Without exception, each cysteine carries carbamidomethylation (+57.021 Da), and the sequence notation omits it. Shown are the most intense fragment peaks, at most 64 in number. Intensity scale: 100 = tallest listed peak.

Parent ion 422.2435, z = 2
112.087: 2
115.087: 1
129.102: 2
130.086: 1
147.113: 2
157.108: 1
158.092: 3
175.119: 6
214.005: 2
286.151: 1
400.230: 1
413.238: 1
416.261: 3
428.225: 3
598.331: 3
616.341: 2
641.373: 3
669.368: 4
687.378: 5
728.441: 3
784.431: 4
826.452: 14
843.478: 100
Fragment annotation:
843.478: p
175.119: y1
687.378: y7
669.368: b7
641.373: a7
598.331: b6
428.225: b4
416.261: y4
158.092: y1-NH3
616.341: y6
112.087: Imm-R-NH3
400.230: a4
157.108: y1-H2O
286.151: y3-NH3
413.238: p-H2O(2+)
Peptide matches:
#1 RAAELGAR	0.99
Mods: none
Formula: C34H62N14O11
Calculated monoisotopic mass: 842.4722 Da
Error: +0.2 ppm
Intensity explained: 83%
Bonds covered: 5 of 7
Protein match: Glutathione reductase, mitochondrial (GSR, P00390)
Precursor neutral mass: 842.472 Da

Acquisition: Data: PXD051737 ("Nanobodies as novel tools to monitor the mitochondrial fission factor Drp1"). The origin of the sample is Homo sapiens. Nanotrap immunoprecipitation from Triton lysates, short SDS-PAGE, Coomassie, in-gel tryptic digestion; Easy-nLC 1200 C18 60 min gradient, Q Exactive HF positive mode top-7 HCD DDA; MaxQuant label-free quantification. The sample: strain: U2OS; material: cell lysate pull-down (bound fraction); extract: nanotrap immunoprecipitation. Cleaved with trypsin. The measurements were made on Q Exactive HF. Where isotope peaks gave a fragment's charge, it was converted to its singly charged m/z.